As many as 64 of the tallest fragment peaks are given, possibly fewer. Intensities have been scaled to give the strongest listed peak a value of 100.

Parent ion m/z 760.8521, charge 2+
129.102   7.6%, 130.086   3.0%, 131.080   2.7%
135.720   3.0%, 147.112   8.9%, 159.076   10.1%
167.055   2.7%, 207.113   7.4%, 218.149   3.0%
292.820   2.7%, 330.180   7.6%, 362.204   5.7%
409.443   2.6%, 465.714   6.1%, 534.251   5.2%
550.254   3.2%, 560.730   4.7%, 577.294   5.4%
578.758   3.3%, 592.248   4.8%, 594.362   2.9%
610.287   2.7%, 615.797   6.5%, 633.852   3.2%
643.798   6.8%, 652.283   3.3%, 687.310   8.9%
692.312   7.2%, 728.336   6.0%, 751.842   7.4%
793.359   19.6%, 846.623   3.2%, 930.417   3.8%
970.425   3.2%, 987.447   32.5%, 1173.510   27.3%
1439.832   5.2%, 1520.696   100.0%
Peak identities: 147.112 is y1; 218.149 is y2; 362.204 is y4; 577.294 is y6; 692.312 is y7; 793.359 is y8; 930.417 is y9; 465.714 is y9++; 987.447 is y10; 1173.510 is y11; 643.798 is y12++; 687.310 is y13++; 534.251 is b4; 728.336 is b6; 652.283 is b12++; 129.102 is y1-H2O; 130.086 is y1-NH3; 970.425 is y10-NH3; 578.758 is y11-NH3++; 330.180 is b3-H2O; 207.113 is a2; 751.842 is parent-H2O++; 1520.696 is parent; 131.080 is int TG-CO; 159.076 is int TG
Best match: FSIE(cam)GHTDNTGSAK - 0.75

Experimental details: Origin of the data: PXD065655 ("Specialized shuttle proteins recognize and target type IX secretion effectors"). The sample material stems from Flavobacterium johnsoniae. Recorded for this sample: strain: CJ1827 (streptomycin-resistant derivative of ATCC 17061); material: cell lysate; medium: Casitone Yeast Extract (CYE); extract: anti-GFP co-immunoprecipitation after DSSO cross-linking. Protease for the digest: trypsin. MS used: Q Exactive Plus. Fragments with a clear isotope pattern were recalculated as singly charged ions.